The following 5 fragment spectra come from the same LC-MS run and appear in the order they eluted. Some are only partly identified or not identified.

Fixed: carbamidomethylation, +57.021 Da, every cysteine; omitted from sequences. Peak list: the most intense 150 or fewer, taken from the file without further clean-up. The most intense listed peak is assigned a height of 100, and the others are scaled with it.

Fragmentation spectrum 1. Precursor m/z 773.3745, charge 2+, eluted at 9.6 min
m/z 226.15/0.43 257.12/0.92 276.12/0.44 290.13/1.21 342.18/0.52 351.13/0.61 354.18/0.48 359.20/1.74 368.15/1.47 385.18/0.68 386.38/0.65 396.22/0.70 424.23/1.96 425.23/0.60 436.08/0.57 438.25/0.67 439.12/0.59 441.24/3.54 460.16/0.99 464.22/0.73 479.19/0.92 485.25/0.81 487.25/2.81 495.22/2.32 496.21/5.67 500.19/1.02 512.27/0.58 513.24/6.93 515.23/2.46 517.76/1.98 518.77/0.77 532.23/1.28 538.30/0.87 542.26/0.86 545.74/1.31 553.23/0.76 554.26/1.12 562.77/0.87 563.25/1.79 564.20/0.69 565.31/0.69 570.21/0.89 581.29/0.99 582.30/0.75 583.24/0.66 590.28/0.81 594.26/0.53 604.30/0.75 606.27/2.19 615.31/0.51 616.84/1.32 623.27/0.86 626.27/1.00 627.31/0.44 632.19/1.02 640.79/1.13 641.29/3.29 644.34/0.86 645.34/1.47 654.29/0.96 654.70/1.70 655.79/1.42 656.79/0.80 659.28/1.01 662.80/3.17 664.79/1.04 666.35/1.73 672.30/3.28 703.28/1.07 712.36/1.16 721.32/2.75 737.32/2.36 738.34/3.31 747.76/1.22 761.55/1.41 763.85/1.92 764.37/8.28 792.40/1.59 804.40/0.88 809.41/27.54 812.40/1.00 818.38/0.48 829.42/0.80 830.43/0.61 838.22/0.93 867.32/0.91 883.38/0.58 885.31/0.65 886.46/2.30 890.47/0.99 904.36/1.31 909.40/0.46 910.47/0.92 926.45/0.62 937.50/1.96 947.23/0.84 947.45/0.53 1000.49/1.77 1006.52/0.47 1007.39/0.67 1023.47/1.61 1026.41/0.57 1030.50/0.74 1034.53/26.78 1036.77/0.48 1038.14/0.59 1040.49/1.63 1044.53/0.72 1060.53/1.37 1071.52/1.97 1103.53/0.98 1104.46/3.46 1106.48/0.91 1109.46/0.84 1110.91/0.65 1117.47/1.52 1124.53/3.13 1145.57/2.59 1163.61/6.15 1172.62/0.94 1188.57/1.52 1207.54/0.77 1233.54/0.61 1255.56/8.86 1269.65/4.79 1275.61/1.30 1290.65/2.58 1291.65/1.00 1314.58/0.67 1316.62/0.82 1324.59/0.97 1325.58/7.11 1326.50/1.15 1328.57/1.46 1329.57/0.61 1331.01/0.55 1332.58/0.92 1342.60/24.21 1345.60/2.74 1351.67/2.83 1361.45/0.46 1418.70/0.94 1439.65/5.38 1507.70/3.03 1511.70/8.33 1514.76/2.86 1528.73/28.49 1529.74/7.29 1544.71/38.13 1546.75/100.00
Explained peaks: 644.34 -> y7, 829.42 -> y9, 886.46 -> y10, 1000.49 -> y11, 1071.52 -> y12, 1269.65 -> y14, 276.12 -> b3, 627.31 -> y7-17, 812.40 -> y9-17, 641.29 -> b7-18, 883.38 -> b10-18, 764.37 -> prec-17(2+), 645.34 -> y7 iso1, 830.43 -> y9 iso1
Peptide: SSTPTANGANGANGVAR at M+1 [toss-up, 60%]

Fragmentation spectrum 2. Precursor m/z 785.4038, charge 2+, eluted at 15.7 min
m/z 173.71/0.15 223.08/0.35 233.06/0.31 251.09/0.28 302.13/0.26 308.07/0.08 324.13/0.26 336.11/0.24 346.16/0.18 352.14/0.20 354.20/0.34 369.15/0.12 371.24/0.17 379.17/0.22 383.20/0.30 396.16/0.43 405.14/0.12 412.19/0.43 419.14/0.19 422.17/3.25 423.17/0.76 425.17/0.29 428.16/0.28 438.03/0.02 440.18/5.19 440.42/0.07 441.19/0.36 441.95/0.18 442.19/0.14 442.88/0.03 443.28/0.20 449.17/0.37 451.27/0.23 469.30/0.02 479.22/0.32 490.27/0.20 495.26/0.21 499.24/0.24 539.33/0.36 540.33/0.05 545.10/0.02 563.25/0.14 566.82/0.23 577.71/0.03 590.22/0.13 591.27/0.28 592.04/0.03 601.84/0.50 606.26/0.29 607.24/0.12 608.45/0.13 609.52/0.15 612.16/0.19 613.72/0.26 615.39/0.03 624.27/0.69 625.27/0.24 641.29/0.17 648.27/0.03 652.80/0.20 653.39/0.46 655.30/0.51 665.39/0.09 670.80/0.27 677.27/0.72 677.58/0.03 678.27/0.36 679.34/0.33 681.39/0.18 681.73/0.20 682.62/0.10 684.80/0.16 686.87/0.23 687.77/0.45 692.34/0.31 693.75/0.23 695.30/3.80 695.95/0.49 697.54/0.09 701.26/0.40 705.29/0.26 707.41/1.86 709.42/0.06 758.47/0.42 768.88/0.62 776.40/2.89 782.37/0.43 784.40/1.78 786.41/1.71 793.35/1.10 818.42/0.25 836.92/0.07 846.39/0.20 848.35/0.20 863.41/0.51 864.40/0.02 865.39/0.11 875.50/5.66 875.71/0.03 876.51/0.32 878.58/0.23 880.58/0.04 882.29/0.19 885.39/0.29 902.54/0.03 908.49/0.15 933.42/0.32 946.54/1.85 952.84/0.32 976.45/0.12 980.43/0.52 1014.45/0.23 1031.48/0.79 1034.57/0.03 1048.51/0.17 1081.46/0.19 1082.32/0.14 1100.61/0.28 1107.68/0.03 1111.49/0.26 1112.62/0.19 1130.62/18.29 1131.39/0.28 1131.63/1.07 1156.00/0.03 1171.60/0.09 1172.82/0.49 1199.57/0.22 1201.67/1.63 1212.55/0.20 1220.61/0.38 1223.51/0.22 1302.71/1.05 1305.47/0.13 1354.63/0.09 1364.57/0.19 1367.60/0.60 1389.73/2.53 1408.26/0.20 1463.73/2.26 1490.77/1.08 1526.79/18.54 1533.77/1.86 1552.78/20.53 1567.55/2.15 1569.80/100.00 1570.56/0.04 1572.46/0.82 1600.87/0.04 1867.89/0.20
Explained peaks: 371.24 -> y3, 707.41 -> y7, 875.50 -> y9, 946.54 -> y10, 1130.62 -> y12, 1302.71 -> y14, 1389.73 -> y15, 369.15 -> b3, 440.18 -> b4, 624.27 -> b6, 695.30 -> b7, 1031.48 -> b11, 1199.57 -> b13, 422.17 -> b4-18, 606.26 -> b6-18, 412.19 -> a4, 776.40 -> prec-18(2+), 1569.80 -> prec, 441.19 -> b4 iso1, 442.19 -> b4 iso2, 876.51 -> y9 iso1, 1131.63 -> y12 iso1
Peptide: (carb)-HSTAPSAPAPAPAPVR [toss-up, 40%]

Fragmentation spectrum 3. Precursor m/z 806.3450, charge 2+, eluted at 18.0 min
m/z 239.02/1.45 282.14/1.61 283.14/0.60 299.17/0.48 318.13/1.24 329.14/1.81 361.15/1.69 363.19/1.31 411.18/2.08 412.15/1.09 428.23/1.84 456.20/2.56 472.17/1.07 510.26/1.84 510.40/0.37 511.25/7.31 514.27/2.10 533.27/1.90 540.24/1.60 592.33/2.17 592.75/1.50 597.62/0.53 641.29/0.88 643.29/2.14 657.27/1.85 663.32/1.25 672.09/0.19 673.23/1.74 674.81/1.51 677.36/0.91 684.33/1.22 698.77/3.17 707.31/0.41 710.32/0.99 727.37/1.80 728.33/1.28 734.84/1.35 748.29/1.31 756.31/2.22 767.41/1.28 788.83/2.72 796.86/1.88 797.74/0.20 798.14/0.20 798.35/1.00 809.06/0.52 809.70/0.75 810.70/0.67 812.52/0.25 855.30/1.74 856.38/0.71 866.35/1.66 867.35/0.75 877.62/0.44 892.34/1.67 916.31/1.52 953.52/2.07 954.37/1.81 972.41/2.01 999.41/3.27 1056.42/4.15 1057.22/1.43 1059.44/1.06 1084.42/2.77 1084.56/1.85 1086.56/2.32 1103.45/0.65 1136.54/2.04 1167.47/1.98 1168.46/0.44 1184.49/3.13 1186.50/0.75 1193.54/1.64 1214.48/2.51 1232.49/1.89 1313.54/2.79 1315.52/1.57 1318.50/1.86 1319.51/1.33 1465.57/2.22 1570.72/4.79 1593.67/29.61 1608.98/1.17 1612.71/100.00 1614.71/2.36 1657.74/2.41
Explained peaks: 363.19 -> y3, 510.26 -> y4, 641.29 -> y5, 999.41 -> y8, 1056.42 -> y9, 1184.49 -> y10, 592.75 -> y10(2+), 1313.54 -> y11, 657.27 -> y11(2+), 299.17 -> b3, 728.33 -> b7, 856.38 -> b8, 1465.57 -> b13, 1167.47 -> y10-17, 282.14 -> b3-17, 411.18 -> b4-17, 710.32 -> b7-18, 954.37 -> b9-17, 1084.42 -> b10-18, 1232.49 -> b11-17, 283.14 -> b3-17 iso1, 1168.46 -> y10-17 iso1
Peptide: QAVEQGDQDMFSEK [very likely, 90%]
Modified residues: none; Precursor mass error: -7.9 ppm; Order taken from the database: Q1-V3, S12-E13

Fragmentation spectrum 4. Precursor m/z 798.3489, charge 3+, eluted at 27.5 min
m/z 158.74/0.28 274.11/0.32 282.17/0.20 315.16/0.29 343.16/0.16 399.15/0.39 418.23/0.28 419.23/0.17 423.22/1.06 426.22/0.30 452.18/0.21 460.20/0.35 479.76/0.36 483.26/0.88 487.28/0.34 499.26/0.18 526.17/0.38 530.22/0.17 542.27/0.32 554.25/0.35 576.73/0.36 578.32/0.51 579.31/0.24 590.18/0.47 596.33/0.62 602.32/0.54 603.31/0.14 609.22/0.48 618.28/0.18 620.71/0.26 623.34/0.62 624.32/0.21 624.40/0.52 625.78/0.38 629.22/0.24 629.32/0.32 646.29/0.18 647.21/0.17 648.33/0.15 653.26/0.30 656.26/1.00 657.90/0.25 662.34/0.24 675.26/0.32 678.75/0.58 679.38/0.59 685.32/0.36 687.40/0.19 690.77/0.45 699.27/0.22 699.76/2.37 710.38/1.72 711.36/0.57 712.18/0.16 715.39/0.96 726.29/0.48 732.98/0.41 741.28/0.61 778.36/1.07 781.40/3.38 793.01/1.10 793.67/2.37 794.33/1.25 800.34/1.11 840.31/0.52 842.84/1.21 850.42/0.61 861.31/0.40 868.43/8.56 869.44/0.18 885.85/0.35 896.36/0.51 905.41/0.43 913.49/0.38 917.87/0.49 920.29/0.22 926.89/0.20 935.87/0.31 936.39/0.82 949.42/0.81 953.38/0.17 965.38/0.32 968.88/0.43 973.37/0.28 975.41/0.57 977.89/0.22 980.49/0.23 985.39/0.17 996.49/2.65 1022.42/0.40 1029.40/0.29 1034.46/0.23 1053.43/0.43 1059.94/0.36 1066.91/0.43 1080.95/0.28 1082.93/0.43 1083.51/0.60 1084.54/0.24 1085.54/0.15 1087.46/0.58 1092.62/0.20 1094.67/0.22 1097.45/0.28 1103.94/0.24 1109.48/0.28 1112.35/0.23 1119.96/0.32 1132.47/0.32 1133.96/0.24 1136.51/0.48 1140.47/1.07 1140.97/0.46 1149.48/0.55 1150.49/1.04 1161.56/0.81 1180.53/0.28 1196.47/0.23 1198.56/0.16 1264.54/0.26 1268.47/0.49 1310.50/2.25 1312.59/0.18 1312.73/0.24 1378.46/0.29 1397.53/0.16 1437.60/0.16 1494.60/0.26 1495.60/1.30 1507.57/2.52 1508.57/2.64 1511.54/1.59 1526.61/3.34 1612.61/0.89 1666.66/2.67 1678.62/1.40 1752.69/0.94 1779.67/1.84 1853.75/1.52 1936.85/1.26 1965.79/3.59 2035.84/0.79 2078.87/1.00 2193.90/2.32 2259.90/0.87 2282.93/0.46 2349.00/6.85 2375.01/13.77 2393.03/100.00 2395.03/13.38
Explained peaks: 423.22 -> y3, 623.34 -> y5, 710.38 -> y6, 781.40 -> y7, 868.43 -> y8, 996.49 -> y9, 1083.51 -> y10, 542.27 -> y10(2+), 1198.56 -> y11, 1312.59 -> y12, 1678.62 -> y15, 1779.67 -> y16, 1965.79 -> y18, 2078.87 -> y19, 1140.47 -> y21(2+), 315.16 -> b3, 715.39 -> b7, 913.49 -> b9, 1310.50 -> b12, 1397.53 -> b13, 1612.61 -> b15, 850.42 -> y8-18, 1180.53 -> y11-18, 596.33 -> b6-18, 1507.57 -> b14-18, 1508.57 -> b14-17, 1666.66 -> b16-17, 1752.69 -> b17-18, 687.40 -> a7, 2393.03 -> prec, 869.44 -> y8 iso1, 1140.97 -> y21(2+) iso1
Peptide: ISNISVTPTDNDSQSASVTFEK + an iron(III) ion in place of three protons (+52.911 Da) (site open) [very likely, 90%]

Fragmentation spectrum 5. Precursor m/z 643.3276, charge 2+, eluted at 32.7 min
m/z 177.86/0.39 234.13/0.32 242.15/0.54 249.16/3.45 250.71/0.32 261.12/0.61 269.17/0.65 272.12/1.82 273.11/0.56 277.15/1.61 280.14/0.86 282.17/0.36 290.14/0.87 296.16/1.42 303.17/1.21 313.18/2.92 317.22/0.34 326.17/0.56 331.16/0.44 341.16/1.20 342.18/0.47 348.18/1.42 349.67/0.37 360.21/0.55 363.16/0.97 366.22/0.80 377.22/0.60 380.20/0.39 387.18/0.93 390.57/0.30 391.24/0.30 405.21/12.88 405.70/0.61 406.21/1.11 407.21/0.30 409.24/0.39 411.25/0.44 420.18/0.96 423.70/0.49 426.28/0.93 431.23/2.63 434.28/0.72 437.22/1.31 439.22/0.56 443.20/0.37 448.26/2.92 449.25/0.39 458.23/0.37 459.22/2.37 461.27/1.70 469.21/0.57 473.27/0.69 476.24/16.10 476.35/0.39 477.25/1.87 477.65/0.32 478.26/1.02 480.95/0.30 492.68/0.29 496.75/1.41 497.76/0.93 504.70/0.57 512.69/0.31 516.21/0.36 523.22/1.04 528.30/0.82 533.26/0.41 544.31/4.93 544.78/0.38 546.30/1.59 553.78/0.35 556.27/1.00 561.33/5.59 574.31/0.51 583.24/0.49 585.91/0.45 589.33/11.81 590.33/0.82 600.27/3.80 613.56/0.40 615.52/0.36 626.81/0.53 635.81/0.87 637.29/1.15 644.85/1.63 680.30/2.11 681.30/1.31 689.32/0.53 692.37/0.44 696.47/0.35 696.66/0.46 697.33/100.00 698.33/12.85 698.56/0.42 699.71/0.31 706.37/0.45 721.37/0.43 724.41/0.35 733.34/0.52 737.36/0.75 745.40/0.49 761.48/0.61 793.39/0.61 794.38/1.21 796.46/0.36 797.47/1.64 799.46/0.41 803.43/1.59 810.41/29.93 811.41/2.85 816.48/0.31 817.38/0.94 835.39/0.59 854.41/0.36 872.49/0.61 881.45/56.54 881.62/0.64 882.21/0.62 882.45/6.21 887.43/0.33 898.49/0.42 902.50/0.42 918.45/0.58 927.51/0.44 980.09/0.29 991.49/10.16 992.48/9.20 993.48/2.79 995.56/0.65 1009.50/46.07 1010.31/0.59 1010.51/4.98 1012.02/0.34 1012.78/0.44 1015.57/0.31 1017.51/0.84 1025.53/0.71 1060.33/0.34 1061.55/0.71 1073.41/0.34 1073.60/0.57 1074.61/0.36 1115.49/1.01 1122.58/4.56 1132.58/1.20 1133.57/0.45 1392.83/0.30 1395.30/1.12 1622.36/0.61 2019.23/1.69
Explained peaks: 290.14 -> y2, 437.22 -> y3, 600.27 -> y4, 697.33 -> y5, 810.41 -> y6, 405.70 -> y6(2+), 881.45 -> y7, 1009.50 -> y8, 1122.58 -> y9, 277.15 -> b2, 405.21 -> b3, 476.24 -> b4, 589.33 -> b5, 273.11 -> y2-17, 420.18 -> y3-17, 583.24 -> y4-17, 680.30 -> y5-17, 991.49 -> y8-18, 992.48 -> y8-17, 458.23 -> b4-18, 459.22 -> b4-17, 249.16 -> a2, 377.22 -> a3, 448.26 -> a4, 561.33 -> a5, 242.15 -> int LQ, 261.12 -> int PY, 523.22 -> int PYFD, 406.21 -> b3 iso1, 477.25 -> b4 iso1, 590.33 -> b5 iso1, 681.30 -> y5-17 iso1, 698.33 -> y5 iso1, 811.41 -> y6 iso1, 882.45 -> y7 iso1, 993.48 -> y8-17 iso1, 1010.51 -> y8 iso1
Peptide: YLQALPYFDR [near certain, 99%]
Modified residues: none; Precursor mass error: -7.5 ppm; Order taken from the database: D9-R10

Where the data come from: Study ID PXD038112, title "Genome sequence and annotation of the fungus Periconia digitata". Species of origin: Periconia digitata. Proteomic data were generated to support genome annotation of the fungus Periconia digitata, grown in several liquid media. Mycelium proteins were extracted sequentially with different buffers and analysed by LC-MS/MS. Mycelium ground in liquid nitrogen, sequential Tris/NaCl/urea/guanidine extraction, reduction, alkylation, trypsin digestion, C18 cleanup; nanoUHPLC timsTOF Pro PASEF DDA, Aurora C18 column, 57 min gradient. Conditions of this sample: strain: Y3 (CNCM I-4278); material: mycelium. Proteins were digested with trypsin. Note that the instrument was timsTOF Pro.